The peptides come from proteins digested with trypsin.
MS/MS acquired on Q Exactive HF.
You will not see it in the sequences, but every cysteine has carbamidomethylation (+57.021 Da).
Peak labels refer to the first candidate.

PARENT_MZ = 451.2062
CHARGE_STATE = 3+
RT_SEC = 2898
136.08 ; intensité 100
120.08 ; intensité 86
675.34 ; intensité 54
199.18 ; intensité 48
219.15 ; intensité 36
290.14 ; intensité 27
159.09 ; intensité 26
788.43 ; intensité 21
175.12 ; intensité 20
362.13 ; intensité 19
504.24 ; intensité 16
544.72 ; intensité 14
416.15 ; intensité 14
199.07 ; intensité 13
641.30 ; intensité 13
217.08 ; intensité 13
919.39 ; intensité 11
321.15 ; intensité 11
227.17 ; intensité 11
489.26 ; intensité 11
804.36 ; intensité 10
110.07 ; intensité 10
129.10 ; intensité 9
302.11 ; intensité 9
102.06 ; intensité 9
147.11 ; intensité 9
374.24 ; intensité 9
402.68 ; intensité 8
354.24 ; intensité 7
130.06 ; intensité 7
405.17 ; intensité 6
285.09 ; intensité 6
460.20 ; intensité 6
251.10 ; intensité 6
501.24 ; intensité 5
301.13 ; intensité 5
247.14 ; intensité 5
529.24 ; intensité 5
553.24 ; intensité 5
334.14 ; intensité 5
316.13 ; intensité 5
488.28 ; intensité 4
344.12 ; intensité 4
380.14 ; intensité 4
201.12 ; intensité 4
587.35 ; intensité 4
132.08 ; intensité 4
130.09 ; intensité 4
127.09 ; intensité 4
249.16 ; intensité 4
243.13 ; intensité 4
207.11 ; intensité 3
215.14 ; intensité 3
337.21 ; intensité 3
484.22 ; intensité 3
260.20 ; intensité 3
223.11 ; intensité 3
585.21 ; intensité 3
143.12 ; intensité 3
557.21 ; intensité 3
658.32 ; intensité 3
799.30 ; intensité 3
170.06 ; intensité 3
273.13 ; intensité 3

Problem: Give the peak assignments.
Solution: 110.07 Imm-H, 120.08 Imm-F, 136.08 Imm-Y, 159.09 Imm-W, 175.12 y1, 219.15 a2, 247.14 b2, 273.13 int. YH-CO, 290.14 y2, 301.13 int. YH, 302.11 int. WD, 321.15 y5(2+), 402.68 y6(2+), 405.17 y3, 416.15 int. DYH, 460.20 y7(2+), 504.24 y4, 544.72 y8-NH3(2+), 553.24 y8(2+), 641.30 y5, 804.36 y6, 919.39 y7

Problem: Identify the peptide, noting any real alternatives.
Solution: FVWDYHVDDR
Confidence: 99%

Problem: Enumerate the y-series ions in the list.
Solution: y1, y2, y3, y4, y5, y6, y7 and y8.

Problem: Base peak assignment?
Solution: The ion observed at m/z 136.08 is Imm-Y. It represents the immonium ion of tyrosine.